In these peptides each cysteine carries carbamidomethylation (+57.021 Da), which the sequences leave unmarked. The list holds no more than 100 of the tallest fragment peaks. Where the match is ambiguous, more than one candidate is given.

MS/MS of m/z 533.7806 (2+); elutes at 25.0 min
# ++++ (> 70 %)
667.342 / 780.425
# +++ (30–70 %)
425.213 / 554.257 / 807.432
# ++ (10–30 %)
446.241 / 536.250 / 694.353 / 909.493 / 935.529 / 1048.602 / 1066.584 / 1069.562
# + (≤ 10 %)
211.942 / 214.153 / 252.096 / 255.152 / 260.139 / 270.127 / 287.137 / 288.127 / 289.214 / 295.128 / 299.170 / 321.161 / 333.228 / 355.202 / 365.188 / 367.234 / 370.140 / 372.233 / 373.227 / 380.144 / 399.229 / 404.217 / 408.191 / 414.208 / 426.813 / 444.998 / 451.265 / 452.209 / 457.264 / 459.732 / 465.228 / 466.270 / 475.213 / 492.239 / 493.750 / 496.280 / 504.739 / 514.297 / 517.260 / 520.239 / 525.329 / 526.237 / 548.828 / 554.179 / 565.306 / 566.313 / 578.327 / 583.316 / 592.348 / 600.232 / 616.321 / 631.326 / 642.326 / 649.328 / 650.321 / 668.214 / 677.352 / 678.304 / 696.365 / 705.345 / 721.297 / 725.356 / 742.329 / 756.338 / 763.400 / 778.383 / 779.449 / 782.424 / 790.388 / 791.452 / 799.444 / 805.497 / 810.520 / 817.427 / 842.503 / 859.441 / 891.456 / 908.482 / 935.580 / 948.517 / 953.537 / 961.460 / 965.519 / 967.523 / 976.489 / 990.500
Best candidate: TGQLLESYR
Est. probability: 99%
Monoisotopic mass: 1065.5455 Da | Precursor mass error: +1.1 ppm | Cleavages seen: 5 of 8 | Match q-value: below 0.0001 | From protein: Fjo30 (fjo30, Q5EGM0) | Organism: Flavobacterium johnsoniae | Neutral mass: 1065.547 Da
Fragment ions: 287.14 b3, 299.17 int(GQL), 321.16 y2-NH3, 380.14 int(ESY), 408.19 y3-NH3, 425.21 y3, 496.28 b5-NH3, 536.25 y4-H2O, 554.26 y4, 649.33 y5-H2O, 650.32 y5-NH3, 667.34 y5, 763.40 y6-NH3, 780.43 y6, 891.46 y7-NH3, 908.48 y7

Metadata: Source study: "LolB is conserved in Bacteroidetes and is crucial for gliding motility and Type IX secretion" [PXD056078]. Origin (species): Flavobacterium johnsoniae. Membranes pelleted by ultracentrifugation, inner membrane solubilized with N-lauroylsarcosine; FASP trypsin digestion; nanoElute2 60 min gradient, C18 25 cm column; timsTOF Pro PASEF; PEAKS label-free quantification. Peptides were produced with trypsin as the protease. Instrument of acquisition: timsTOF Pro.